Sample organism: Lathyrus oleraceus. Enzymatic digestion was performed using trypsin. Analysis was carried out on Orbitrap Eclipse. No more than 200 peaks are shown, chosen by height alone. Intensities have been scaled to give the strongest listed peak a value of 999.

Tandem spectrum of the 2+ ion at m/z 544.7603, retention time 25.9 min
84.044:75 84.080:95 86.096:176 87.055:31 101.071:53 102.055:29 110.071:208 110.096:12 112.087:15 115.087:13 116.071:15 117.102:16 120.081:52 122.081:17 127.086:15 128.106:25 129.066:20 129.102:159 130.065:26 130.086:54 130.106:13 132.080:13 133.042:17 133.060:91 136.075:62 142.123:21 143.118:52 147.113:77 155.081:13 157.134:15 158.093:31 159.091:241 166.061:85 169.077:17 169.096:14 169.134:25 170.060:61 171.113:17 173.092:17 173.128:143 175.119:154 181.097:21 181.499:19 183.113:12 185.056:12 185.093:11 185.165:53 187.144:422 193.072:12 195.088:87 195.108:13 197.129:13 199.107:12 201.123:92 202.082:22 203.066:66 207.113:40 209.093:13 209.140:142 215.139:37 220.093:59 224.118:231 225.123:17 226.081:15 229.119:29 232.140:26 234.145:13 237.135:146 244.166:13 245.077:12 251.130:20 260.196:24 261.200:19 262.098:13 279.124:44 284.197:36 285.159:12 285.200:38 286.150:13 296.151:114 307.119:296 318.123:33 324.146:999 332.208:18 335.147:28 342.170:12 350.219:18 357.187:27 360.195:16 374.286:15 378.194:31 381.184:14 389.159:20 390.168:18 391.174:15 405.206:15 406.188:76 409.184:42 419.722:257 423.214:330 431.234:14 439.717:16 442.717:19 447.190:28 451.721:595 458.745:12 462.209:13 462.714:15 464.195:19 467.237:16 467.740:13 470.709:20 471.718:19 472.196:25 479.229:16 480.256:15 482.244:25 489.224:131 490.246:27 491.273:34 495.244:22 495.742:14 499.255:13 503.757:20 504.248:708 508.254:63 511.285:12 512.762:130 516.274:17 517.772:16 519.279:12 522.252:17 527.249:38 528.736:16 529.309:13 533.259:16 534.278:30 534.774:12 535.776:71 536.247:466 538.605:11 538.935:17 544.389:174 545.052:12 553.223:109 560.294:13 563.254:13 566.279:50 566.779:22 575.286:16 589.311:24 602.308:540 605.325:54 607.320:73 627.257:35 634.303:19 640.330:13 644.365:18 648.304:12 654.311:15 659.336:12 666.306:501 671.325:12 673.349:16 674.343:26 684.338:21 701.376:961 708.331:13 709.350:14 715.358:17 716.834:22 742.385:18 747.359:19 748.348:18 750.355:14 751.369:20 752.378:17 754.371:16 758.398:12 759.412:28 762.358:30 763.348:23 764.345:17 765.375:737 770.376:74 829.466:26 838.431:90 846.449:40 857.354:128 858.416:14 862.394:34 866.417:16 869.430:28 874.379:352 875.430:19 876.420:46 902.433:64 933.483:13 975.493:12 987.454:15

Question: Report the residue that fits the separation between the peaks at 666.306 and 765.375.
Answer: Gap 99.069: valine (V), residue mass 99.068.

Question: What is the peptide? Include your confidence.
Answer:
1. WHVIM(+15.99)AC(+57.02)R 0.99

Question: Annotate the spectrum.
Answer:
86.096,imm L/I
110.071,imm H
112.087,imm R-NH3
133.042,imm C(cam)
158.093,y1-NH3
159.091,imm W
175.119,y1
296.151,a2
318.123,y2-NH3
324.146,b2
335.147,y2
342.170,b5++
350.219,int HVI
360.195,int VIM(+15.99)
389.159,y3-NH3
405.206,b3-H2O
406.188,y3
419.722,y7-CH4SO++
423.214,b3
431.234,int VIM(+15.99)A
451.721,y7++
489.224,y4-CH4SO
512.762,precursor-CH4SO++
536.247,precursor-NH3++
553.223,y4
602.308,y5-CH4SO
666.306,y5
701.376,y6-CH4SO
748.348,y6-NH3
754.371,b6
765.375,y6
838.431,y7-CH4SO
902.433,y7